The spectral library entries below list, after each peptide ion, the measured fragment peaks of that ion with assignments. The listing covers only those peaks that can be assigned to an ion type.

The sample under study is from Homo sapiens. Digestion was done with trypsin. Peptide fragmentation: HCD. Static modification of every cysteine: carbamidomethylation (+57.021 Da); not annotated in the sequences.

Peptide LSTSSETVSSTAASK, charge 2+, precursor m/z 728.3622
129.102 <0.579> [y1-H2O]
147.113 <0.536> [y1]
201.123 <0.324> [b2]
284.161 <0.399> [b3-H2O]
376.214 <0.252> [y4]
564.293 <0.414> [y6]
619.298 <0.364> [y13-H2O^2]
628.302 <0.185> [y13^2]
651.332 <1.000> [y7]
750.391 <0.705> [y8]
851.438 <0.799> [y9]
980.484 <0.460> [y10]
1067.507 <0.718> [y11]
1154.533 <0.597> [y12]
1342.610 <0.267> [y14]
Assignment confidence: 99%

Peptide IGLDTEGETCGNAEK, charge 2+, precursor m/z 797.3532
102.055 <0.110> [imm(E)]
129.102 <0.362> [y1-H2O]
130.086 <0.079> [y1-NH3]
133.043 <0.109> [imm(C(cam))]
143.118 <0.150> [a2]
147.113 <0.212> [y1]
171.113 <0.295> [b2]
199.070 <0.068> [int. DT-H2O]
201.124 <0.058> [int. LD-CO]
217.081 <0.112> [int. DT]
229.118 <0.083> [int. LD]
231.098 <0.105> [int. TE]
258.145 <0.123> [y2-H2O]
276.154 <0.108> [y2]
284.195 <0.127> [b3]
286.139 <0.164> [int. GLD]
347.192 <0.165> [y3]
387.187 <0.088> [int. GLDT]
399.223 <0.241> [b4]
482.262 <0.078> [b5-H2O]
518.255 <0.184> [y5]
646.753 <0.100> [y12-H2O^2]
660.276 <0.059> [y6-H2O]
678.284 <0.244> [y6]
731.810 <0.085> [y14-H2O^2]
779.338 <0.351> [y7]
788.360 <0.237> [p-H2O^2]
788.851 <0.105> [p-NH3^2]
908.368 <0.136> [y8]
965.399 <1.000> [y9]
1076.424 <0.068> [y10-H2O]
1094.443 <0.524> [y10]
1195.498 <0.384> [y11]
1293.485 <0.082> [y12-NH3]
1310.513 <0.453> [y12]
1480.612 <0.114> [y14]
Assignment confidence: 99%

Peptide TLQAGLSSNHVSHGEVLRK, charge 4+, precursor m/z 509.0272
101.071 <0.264> [imm(Q)]
102.055 <0.125> [imm(E)]
110.071 <0.254> [imm(H)]
129.102 <0.516> [y1-H2O]
130.086 <0.152> [y1-NH3]
147.112 <0.223> [y1]
187.144 <1.000> [a2]
215.139 <0.311> [b2]
242.150 <0.064> [int. AGL]
325.186 <0.066> [b3-H2O]
483.922 <0.143> [y13^3]
484.254 <0.162> [y13^3 isotope]
540.624 <0.107> [y15^3]
564.305 <0.083> [y16^3]
581.324 <0.064> [y10^2]
681.863 <0.091> [y12^2]
716.866 <0.073> [y13-NH3^2]
725.380 <0.397> [y13^2]
810.431 <0.156> [y15^2]
925.521 <0.122> [y8]
Assignment confidence: 99%

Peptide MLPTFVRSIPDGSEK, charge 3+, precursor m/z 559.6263
102.055 <0.044> [imm(E)]
104.053 <0.197> [imm(M)]
120.081 <0.524> [imm(F)]
129.102 <0.161> [y1-H2O]
130.086 <0.112> [y1-NH3]
147.113 <0.190> [y1]
171.112 <0.087> [int. PT-CO]
199.107 <0.067> [int. PT]
217.137 <1.000> [a2]
245.131 <0.152> [b2]
258.144 <0.064> [y2-H2O]
276.155 <0.049> [y2]
316.647 <0.045> [y6^2]
402.199 <0.034> [y4-H2O]
420.208 <0.218> [y4]
478.251 <0.217> [y13^3]
544.292 <0.030> [y10^2]
614.275 <0.033> [y6-H2O]
617.825 <0.190> [y11^2]
632.287 <0.212> [y6]
659.341 <0.031> [y12-H2O^2]
668.348 <0.318> [y12^2]
688.374 <0.034> [int. PTFVRS]
707.870 <0.092> [y13-H2O^2]
716.874 <0.931> [y13^2]
Assignment confidence: 99%

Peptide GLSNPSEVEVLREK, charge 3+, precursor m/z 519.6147
102.055 <0.290> [imm(E)]
129.102 <0.708> [y1-H2O]
130.086 <0.214> [y1-NH3]
143.118 <1.000> [a2]
147.113 <0.367> [y1]
171.113 <0.345> [b2]
544.800 <0.085> [y9^2]
593.327 <0.875> [y10^2]
693.864 <0.255> [y12^2]
773.450 <0.239> [y6]
872.517 <0.173> [y7]
1001.562 <0.123> [y8]
1088.593 <0.157> [y9]
1185.645 <0.136> [y10]
Assignment confidence: 99%